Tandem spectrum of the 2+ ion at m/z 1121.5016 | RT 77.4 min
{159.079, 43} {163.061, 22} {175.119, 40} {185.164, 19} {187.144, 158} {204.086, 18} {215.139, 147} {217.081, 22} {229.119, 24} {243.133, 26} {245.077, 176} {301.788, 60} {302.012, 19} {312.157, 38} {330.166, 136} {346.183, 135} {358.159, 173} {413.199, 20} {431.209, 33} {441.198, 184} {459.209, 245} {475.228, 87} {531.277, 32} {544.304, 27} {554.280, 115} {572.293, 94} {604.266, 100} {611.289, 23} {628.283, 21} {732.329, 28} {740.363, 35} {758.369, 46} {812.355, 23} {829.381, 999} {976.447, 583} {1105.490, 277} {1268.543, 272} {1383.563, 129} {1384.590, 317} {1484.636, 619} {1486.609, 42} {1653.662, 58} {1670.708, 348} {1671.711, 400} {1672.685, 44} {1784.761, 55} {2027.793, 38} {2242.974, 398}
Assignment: TIDELWTDYEFPQEEGNR
Reliability: very strong
Chemical formula: C99H140N24O36
Calculated monoisotopic mass: 2240.9862 Da
Error: +1.1 ppm
Intensity explained: 82%
Bond coverage: 15 of 17
Organism: Sordaria macrospora
Annotation: 175.12 (y1) | 346.18 (y3) | 475.23 (y4) | 604.27 (y5) | 732.33 (y6) | 829.38 (y7) | 976.45 (y8) | 1105.49 (y9) | 1268.54 (y10) | 1383.56 (y11) | 1484.64 (y12) | 1670.71 (y13) | 215.14 (b2) | 330.17 (b3) | 459.21 (b4) | 572.29 (b5) | 758.37 (b6) | 812.36 (y7-NH3) | 1653.66 (y13-NH3) | 312.16 (b3-H2O) | 441.20 (b4-H2O) | 554.28 (b5-H2O) | 740.36 (b6-H2O) | 187.14 (a2) | 217.08 (TD internal) | 229.12 (ID internal) | 243.13 (EL internal) | 245.08 (DE internal) | 358.16 (IDE internal) | 1671.71 (y13 13C)

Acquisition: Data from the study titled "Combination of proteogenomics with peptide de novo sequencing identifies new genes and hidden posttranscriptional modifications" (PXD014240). The specimen is from Sordaria macrospora. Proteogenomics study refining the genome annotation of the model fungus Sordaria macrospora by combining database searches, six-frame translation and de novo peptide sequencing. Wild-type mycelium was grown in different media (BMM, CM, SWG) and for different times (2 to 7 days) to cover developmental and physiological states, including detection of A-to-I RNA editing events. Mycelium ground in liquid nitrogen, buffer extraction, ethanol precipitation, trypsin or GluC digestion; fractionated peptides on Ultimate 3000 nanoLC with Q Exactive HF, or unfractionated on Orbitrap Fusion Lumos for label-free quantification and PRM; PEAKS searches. Sample details: strain: R19027 (wild type); genotype: wild type; genome: PRJNA391581; material: mycelium; time: 7 days; medium: BMM liquid medium; method: trypsin digestion, pH 8. The digestion used trypsin.